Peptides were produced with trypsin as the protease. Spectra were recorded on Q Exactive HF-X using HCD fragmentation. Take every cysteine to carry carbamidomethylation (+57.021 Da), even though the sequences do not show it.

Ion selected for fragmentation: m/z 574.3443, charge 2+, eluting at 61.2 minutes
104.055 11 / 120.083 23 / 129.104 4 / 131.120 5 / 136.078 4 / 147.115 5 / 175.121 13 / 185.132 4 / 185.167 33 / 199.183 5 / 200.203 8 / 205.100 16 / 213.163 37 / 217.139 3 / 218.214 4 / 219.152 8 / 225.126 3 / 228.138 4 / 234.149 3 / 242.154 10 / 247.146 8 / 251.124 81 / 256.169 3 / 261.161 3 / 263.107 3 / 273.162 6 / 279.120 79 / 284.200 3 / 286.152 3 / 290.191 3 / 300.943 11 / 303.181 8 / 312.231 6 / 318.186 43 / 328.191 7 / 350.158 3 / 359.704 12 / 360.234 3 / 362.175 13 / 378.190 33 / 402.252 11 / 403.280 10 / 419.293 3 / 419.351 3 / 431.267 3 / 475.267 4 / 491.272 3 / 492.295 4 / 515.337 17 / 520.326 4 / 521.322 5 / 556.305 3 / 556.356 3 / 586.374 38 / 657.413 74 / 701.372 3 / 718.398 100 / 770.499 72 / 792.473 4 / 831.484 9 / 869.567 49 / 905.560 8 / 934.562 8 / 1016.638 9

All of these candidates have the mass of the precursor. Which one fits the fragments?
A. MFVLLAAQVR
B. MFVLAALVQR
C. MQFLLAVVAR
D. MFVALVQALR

Select B (MFVLAALVQR). b and y ions matched in the spectrum: 9 for A, 12 for B, 3 for C and 7 for D.

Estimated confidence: 0.99
Peak annotations:
104.055  immonium M
120.083  immonium F
175.121  y1
185.132  LA internal
185.167  VL-CO internal
213.163  VL internal
219.152  FV-CO internal
228.138  VQ internal
247.146  FV internal
251.124  a2
256.169  LAA internal
279.120  b2
284.200  VLA internal
286.152  y2-NH3
303.181  y2
360.234  FVL internal
378.190  b3
402.252  y3
491.272  b4
515.337  y4
586.374  y5
657.413  y6
770.499  y7
869.567  y8
1016.638  y9